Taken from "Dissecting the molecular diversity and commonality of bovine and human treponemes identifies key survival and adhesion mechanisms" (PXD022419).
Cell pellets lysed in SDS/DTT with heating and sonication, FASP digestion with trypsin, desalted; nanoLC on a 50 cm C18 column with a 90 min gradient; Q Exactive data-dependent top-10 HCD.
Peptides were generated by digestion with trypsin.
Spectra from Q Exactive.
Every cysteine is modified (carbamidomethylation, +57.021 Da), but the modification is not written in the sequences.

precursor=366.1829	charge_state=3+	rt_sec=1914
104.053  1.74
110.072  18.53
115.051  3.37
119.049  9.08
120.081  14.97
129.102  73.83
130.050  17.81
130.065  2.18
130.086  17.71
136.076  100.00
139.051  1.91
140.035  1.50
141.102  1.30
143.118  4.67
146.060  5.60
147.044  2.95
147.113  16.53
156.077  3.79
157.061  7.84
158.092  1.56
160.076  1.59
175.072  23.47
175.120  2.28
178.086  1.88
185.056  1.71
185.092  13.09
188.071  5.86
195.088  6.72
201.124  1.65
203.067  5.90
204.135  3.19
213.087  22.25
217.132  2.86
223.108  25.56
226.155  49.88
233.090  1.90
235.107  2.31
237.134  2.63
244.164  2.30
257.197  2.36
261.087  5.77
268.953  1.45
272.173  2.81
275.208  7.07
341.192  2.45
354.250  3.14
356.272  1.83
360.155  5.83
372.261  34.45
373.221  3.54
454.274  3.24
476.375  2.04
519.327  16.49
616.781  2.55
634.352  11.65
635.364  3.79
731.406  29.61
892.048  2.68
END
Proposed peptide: DSYPDFPKK
Confidence in the match: 99%
Elemental formula: C51H73N11O16 | Source protein: DUF2147 domain-containing protein (FUT82_13195, A0A0B7GRJ3) | Position in protein: 72-80 | Neutral mass: 1095.527 Da | Order not shown by the fragments: D1-S2
Ion assignments:
* 120.081 = imm. F
* 129.102 = y1-H2O+
* 130.086 = y1-NH3+
* 136.076 = imm. Y
* 147.113 = y1+
* 175.072 = a2+
* 185.056 = b2-H2O+
* 185.092 = internal PD-CO
* 203.067 = b2+
* 213.087 = internal PD
* 226.155 = internal PK
* 257.197 = y2-H2O+
* 275.208 = y2+
* 354.250 = y3-H2O+
* 360.155 = internal PDF
* 372.261 = y3+
* 373.221 = internal FPK
* 519.327 = y4+
* 634.352 = y5+
* 731.406 = y6+